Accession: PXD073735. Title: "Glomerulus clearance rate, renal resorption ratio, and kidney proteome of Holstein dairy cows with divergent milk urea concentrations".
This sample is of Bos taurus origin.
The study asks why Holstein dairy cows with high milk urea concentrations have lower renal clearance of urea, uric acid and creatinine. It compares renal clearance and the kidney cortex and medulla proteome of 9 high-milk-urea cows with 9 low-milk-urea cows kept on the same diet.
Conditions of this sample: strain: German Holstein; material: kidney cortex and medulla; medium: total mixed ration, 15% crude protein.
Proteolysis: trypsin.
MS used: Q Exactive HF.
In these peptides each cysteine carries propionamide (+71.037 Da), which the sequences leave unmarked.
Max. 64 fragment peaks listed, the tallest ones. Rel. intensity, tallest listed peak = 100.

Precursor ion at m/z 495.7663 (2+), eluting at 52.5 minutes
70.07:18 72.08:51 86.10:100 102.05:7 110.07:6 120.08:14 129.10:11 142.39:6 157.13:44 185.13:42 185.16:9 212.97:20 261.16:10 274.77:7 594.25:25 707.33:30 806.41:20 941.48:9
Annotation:
| m/z | ion |
|---|---|
| 261.16 | y2 |
| 594.25 | y4 |
| 707.33 | y5 |
| 806.41 | y6 |
| 185.13 | b2 |
| 129.10 | y1-H2O |
| 157.13 | a2 |
| 72.08 | immonium V |
| 86.10 | immonium L/I |
Plausible peptides:
  LAVLDW(+31.99)NK (prob. 90%)
Mods: dioxidation on W6 | Monoisotopic mass: 989.5182 Da | Precursor neutral mass: 989.518 Da